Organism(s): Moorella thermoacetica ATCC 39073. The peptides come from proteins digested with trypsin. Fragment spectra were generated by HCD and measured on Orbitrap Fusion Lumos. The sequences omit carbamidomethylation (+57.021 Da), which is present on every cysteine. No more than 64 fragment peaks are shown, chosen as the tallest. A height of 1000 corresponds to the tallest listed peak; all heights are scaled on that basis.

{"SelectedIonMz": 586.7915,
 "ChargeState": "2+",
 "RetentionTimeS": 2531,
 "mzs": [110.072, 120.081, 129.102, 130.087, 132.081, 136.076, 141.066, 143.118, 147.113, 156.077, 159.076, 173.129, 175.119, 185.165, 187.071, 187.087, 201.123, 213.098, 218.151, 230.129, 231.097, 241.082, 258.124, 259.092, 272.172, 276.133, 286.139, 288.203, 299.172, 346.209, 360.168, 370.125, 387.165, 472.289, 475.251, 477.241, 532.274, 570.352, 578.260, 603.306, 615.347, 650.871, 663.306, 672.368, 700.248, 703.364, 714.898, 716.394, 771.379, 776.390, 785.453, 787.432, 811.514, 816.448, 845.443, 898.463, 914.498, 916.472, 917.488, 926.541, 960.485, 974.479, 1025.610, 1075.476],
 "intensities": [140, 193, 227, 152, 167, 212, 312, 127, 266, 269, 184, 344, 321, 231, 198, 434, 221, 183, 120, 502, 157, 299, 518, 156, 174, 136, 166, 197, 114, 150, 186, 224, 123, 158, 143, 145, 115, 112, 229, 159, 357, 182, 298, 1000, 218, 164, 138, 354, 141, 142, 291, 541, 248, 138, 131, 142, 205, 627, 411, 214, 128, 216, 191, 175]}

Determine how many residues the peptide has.
The peptide has 10 residues.

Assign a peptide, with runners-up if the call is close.
EEELGPETLR
Reliability: very strong

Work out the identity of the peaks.
* 672.368 = y6+
* 615.347 = y5+
* 175.119 = y1+
* 241.082 = b2-H2O+
* 785.453 = y7+
* 370.125 = b3-H2O+
* 914.498 = y8+
* 288.203 = y2+
* 231.097 = a2+
* 259.092 = b2+
* 299.172 = y5-H2O++

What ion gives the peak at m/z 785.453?
That peak, m/z 785.453, is y7+: the last 7 residues (LGPETLR), charge 1+.

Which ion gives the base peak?
The ion y6+ accounts for m/z 672.368: the last 6 residues (GPETLR), charge 1+.

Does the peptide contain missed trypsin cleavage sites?
No, none.

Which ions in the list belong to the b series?
b2.